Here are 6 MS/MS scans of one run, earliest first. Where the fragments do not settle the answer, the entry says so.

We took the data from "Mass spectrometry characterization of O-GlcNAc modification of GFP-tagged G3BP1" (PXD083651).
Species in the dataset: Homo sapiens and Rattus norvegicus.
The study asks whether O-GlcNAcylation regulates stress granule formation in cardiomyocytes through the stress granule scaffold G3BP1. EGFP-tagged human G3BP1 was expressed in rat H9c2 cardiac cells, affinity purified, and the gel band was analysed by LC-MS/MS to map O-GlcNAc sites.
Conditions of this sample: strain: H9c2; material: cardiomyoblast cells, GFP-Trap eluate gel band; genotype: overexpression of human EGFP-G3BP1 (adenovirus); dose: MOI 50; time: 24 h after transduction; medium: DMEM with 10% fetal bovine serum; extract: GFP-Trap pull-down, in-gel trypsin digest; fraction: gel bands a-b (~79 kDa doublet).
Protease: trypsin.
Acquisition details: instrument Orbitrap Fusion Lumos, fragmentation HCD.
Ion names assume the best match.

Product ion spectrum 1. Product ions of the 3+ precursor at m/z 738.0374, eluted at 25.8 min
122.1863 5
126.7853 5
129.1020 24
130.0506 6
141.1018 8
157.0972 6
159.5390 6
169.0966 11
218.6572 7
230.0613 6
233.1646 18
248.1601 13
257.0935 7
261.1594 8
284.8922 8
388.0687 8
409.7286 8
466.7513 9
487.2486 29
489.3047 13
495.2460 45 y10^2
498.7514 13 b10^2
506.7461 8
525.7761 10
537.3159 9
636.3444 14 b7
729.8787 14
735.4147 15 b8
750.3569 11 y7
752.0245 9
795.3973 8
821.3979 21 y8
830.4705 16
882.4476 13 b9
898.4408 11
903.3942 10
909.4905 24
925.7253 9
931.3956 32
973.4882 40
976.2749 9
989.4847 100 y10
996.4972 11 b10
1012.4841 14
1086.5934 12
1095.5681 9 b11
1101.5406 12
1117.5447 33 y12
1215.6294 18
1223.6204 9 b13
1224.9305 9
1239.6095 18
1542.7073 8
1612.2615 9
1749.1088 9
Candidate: GGLHTVAVM(ox)NVGAPAAGM(diox)NAAVR
Confidence in the match: 0.35
Lower-ranked matches: other [0.65]

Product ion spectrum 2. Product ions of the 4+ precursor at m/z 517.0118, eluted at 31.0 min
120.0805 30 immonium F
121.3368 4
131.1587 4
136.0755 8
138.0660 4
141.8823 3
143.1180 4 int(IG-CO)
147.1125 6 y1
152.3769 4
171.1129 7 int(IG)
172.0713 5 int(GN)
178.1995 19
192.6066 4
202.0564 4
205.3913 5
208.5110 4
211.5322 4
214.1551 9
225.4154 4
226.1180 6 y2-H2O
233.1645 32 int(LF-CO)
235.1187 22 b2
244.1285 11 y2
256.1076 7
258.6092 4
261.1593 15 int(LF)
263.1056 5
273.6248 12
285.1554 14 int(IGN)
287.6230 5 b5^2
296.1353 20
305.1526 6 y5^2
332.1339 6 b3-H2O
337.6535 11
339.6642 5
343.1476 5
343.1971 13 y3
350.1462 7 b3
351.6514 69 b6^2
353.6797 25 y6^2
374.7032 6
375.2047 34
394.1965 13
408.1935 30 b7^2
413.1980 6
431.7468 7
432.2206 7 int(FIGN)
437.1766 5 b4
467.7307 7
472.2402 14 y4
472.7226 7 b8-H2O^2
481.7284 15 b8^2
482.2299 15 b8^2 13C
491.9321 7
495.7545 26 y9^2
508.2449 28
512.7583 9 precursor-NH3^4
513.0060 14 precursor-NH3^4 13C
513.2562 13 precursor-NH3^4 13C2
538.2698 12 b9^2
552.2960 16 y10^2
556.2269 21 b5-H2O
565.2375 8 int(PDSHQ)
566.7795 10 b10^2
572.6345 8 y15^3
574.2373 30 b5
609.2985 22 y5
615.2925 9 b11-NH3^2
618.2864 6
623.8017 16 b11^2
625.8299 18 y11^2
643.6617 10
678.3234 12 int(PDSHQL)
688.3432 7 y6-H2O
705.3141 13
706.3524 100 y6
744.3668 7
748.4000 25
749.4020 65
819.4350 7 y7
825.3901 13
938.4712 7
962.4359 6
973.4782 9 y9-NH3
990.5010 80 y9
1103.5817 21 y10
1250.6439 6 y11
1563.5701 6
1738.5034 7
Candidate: HPDSHQLFIGNLPHEVD(-h2o)K
Confidence in the match: 0.90
Error: +0.2 ppm

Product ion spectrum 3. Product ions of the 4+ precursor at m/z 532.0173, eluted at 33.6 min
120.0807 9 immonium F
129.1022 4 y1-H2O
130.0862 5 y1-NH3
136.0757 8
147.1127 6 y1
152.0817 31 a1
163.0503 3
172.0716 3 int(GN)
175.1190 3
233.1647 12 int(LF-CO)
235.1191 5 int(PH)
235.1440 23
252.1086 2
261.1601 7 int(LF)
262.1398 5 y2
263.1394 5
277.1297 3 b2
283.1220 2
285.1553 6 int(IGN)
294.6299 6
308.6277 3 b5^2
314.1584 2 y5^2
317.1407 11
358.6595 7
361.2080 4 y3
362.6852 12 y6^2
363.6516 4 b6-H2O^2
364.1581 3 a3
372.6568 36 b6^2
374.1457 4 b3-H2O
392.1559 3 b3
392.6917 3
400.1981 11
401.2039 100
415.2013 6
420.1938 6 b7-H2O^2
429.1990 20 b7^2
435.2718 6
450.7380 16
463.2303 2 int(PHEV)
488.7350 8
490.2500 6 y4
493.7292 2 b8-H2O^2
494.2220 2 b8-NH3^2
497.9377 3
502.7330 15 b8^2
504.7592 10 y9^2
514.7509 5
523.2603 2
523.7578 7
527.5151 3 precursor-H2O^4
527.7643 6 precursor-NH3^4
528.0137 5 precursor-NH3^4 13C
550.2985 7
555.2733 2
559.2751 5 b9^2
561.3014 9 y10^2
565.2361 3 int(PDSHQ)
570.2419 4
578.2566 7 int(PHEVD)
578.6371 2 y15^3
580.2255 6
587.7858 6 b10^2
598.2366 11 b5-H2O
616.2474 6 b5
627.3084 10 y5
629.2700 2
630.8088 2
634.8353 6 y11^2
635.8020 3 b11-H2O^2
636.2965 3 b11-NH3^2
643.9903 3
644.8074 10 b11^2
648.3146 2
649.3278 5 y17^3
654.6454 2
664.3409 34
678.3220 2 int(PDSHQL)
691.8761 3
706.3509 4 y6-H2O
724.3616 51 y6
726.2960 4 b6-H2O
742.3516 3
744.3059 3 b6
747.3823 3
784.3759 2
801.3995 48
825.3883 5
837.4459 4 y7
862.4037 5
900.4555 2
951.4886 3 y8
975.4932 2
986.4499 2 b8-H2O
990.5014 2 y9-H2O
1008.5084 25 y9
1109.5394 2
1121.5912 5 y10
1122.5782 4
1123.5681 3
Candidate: (ac)-HPDSHQLFIGNLPHEVDK
Confidence in the match: 0.80
Lower-ranked matches: other [0.20]

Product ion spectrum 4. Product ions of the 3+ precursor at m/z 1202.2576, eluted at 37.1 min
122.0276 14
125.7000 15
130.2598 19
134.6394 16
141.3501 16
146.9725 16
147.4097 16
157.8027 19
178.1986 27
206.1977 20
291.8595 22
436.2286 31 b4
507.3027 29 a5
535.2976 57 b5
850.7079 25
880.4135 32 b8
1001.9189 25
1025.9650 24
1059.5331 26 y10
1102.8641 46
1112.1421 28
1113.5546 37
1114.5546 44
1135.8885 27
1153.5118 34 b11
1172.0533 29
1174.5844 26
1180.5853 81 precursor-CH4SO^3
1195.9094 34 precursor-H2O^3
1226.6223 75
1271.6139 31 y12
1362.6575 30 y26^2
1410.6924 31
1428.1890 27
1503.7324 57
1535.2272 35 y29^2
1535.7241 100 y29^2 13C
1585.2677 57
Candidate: AQVHVSEEGSEPEAM(ox)LQVLGPKPDLPQGTEDTAK picked at isotope +1
Confidence in the match: 0.50
Lower-ranked matches: AQVHVSEEGSEPEAM(ox)LQ(deam)VLGPKPDLPQGTEDTAK [0.05]; other [0.45]
The 1 Da shift has two readings: isotope or deamidation.

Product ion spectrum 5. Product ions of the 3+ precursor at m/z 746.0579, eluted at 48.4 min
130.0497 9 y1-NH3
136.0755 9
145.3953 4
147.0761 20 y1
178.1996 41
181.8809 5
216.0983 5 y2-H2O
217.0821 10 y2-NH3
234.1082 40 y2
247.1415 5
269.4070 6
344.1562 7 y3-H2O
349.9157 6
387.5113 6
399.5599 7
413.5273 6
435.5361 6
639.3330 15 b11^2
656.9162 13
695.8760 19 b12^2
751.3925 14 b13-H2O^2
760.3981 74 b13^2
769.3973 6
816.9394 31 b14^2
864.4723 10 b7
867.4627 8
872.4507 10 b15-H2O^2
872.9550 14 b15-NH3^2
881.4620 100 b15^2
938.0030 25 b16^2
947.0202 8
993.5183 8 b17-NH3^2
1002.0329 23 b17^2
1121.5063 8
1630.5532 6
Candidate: EVTQLRHGVQELEIELQSQ
Confidence in the match: 0.99
Error: +1.0 ppm

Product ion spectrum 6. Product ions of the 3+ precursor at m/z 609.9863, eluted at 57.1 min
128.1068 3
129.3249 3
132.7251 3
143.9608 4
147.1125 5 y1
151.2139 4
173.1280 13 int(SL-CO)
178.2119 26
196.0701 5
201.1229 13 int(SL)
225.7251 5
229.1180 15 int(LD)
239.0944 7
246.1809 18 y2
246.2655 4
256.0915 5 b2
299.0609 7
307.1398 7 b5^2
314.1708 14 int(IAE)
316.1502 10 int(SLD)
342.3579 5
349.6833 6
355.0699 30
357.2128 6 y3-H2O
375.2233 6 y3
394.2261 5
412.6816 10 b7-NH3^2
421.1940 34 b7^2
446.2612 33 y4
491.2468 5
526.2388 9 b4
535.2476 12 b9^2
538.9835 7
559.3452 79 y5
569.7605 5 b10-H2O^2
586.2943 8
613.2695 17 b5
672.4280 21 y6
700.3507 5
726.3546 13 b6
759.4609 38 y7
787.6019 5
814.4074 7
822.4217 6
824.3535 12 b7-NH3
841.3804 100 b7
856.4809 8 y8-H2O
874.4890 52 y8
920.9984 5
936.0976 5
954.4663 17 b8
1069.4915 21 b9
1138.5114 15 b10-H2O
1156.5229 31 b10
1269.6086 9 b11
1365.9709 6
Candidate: (+26)-DNNRSLDLDSIIAEVK
Confidence in the match: 0.85
Lower-ranked matches: other [0.15]
Error: -0.2 ppm